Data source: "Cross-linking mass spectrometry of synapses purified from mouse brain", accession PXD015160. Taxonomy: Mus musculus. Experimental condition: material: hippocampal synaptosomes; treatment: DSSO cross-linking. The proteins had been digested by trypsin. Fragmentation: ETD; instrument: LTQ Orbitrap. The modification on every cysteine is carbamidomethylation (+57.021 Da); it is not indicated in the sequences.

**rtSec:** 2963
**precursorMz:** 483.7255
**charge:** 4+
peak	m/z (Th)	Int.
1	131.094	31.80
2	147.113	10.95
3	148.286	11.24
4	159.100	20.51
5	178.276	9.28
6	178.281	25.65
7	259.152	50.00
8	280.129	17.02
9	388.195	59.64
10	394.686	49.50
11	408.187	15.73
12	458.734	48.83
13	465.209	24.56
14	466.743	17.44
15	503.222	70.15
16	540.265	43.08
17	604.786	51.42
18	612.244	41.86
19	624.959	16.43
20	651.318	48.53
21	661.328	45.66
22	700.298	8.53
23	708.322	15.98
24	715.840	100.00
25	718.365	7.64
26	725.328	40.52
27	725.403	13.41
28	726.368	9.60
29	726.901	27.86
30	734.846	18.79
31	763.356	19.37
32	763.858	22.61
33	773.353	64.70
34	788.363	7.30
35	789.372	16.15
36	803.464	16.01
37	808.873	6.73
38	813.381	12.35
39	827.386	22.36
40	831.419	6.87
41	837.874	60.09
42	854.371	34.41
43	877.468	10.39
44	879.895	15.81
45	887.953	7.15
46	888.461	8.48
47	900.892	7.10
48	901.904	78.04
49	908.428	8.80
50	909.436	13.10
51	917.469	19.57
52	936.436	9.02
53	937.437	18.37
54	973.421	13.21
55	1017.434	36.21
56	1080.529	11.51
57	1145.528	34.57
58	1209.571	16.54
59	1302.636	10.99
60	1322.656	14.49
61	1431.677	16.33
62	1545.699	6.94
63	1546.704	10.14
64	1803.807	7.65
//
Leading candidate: DFQGM(ox)LEYKREDEQK
How sure: firm
Other contenders: none found
PTMs: oxidation on M5
Monoisotopic mass: 1930.8731 Da
Precursor error: -0.1 ppm
Explained intensity: 77%
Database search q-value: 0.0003
Source protein: Unconventional myosin-Va (Myo5a, Q99104)
Taxon: Mus musculus
Measured neutral mass: 1930.873 Da
Order not fixed by the main ion series: D1-F2
Peaks accounted for: c11^2 at 715.840, c14^2 at 901.904, z4 at 503.222, c12^2 at 773.353, c13^2 at 837.874, z3 at 388.195, z9^2 at 604.786, z2 at 259.152, z6^2 at 394.686, z7^2 at 458.734, c10^2 at 651.318, z10^2 at 661.328, z8^2 at 540.265, c5 at 612.244, c6 at 725.328, c8 at 1017.434, c9 at 1145.528, c7 at 854.371, z1 at 131.094, c4 at 465.209, z12^2 13C at 763.858, z13^2 at 827.386, z7+1 at 917.469, z12^2 at 763.356, z11^2 at 734.846, c2 at 280.129, z9+1 at 1209.571, z6+1 at 789.372, c3 at 408.187, z10+1 at 1322.656, z8+1 at 1080.529, y1 at 147.113, c12 13C at 1546.704, z6 at 788.363, c12 at 1545.699